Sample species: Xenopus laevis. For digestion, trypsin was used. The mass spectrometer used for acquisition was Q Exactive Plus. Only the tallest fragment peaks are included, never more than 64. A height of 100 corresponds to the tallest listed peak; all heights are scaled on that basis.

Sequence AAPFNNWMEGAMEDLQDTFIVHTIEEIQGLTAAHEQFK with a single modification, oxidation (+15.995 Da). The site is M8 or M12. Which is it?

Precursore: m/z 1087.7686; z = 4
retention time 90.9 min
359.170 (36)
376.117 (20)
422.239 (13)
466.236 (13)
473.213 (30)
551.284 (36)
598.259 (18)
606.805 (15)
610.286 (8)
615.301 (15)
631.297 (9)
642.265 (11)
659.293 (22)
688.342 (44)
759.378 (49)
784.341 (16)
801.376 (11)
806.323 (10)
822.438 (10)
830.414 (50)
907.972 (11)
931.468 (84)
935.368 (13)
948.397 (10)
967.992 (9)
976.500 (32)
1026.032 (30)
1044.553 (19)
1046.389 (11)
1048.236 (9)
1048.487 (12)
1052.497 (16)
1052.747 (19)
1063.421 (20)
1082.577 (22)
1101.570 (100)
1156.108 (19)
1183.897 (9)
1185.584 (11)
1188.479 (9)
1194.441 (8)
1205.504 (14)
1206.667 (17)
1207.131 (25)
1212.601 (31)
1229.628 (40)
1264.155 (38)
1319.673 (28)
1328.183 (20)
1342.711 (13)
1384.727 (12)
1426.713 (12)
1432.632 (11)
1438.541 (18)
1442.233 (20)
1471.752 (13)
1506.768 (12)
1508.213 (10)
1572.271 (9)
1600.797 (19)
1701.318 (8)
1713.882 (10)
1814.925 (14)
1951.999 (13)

Agreement with b8 at 948.397, b11 at 1205.504 and y27++ at 1572.271 is found for M8 but not for M12. With the modification at M8, the peptide reads AAPFNNWM(ox)EGAMEDLQDTFIVHTIEEIQGLTAAHEQFK.

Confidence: very high, 99%
Ions assigned: 422.239 y3; 551.284 y4; 688.342 y5; 759.378 y6; 830.414 y7; 931.468 y8; 466.236 y8++; 1044.553 y9; 1101.570 y10; 1229.628 y11; 1342.711 y12; 1471.752 y13; 1600.797 y14; 1713.882 y15; 1814.925 y16; 907.972 y16++; 1951.999 y17; 976.500 y17++; 1026.032 y18++; 1082.577 y19++; 1156.108 y20++; 1264.155 y22++; 1328.183 y23++; 1384.727 y24++; 1442.233 y25++; 1506.768 y26++; 1572.271 y27++; 801.376 b7; 948.397 b8; 1205.504 b11; 1212.601 y11-NH3; 606.805 y11-NH3++; 967.992 y17-NH3++; 1319.673 y23-NH3++; 598.259 b6-NH3; 784.341 b7-NH3; 1188.479 b11-NH3; 359.170 PFN internal; 376.117 MED internal; 473.213 PFNN internal; 659.293 PFNNW internal